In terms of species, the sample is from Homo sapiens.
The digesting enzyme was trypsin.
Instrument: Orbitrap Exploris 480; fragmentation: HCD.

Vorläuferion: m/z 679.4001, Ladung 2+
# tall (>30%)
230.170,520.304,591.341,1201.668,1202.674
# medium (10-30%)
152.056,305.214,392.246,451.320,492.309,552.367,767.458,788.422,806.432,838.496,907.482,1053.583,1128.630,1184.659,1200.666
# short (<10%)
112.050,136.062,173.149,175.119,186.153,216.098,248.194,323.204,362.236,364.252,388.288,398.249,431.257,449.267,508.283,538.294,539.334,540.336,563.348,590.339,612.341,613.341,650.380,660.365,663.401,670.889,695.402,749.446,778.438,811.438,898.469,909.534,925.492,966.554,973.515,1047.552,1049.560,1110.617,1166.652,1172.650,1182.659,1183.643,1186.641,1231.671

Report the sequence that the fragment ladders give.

From precursor m/z 679.4001 and charge 2+, the neutral mass comes to 1356.786 Da.

From a start of water plus a proton (19.018), the y ions read from the C-terminal end:
y1 451.320: +432.302 = K(+304.21)
y2 552.367: +101.047 = T
y4 767.458: +215.091 = a gap, perhaps N + T, or Q + S
y5 838.496: +71.038 = A
y6 909.534: +71.038 = A
y7 966.554: +57.020 = G
Whole peptide (MH+) minus the last y ion: 391.24 = S with the terminal +304.21

b series, read from the N-terminus, starting from a proton (1.007):
b1 392.246: +391.239 = S with the terminal +304.21
b2 449.267: +57.021 = G
b3 520.304: +71.037 = A
b4 591.341: +71.037 = A
b6 806.432: +215.091 = a gap, perhaps N + T, or Q + S
b7 907.482: +101.050 = T
(MH+ - H2O) less the final b ion: 432.30 = K(+304.21)

Combined: [TMTpro]-SGAA[gap 215.091]TK[TMTpro]. These steps give only the mass of each gap.

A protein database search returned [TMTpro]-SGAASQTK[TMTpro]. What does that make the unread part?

The gap of 215.091 is SQ, calculated 215.091.
The peptide's calculated mass is 1356.786 Da.

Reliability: almost certain
Ions assigned:
451.320 → y1
552.367 → y2
767.458 → y4
838.496 → y5
909.534 → y6
966.554 → y7
392.246 → b1
449.267 → b2
520.304 → b3
591.341 → b4
806.432 → b6
907.482 → b7
663.401 → y3-NH3
749.446 → y4-H2O
431.257 → b2-H2O
660.365 → b5-H2O
788.422 → b6-H2O
364.252 → a1
492.309 → a3
563.348 → a4
778.438 → a6
670.889 → parent-NH3²⁺
305.214 → whole tag